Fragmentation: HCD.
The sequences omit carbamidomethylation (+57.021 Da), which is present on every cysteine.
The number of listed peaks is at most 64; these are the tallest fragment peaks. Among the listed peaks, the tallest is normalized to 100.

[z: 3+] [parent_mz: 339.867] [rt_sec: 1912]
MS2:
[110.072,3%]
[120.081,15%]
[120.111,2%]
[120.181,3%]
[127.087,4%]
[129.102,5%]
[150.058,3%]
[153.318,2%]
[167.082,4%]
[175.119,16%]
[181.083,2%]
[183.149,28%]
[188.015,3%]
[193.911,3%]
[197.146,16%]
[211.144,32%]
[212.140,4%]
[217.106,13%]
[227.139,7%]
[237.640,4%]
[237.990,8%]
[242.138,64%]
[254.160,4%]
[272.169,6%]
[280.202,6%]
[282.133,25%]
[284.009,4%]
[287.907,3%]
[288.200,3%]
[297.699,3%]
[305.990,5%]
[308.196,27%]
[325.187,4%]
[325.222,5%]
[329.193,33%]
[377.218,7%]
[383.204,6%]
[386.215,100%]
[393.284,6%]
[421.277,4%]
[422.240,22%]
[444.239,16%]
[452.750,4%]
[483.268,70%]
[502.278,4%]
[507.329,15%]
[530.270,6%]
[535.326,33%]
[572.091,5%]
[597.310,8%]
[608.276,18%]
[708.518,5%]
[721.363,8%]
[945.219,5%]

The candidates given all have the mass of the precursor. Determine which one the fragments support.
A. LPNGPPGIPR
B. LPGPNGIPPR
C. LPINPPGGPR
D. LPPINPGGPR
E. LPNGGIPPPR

Option D, LPPINPGGPR.

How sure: 99%
Peak assignments:
386.22  y4
483.27  y5
242.14  y5++
329.19  y3
535.33  b5
211.14  b2
183.15  a2
308.20  b3
422.24  int PPIN
444.24  y9-NH3++
175.12  y1
507.33  a5
597.31  y6
280.20  a3
393.28  a4
272.17  y2
325.19  int PIN
421.28  b4
452.75  y9++
254.16  y2-H2O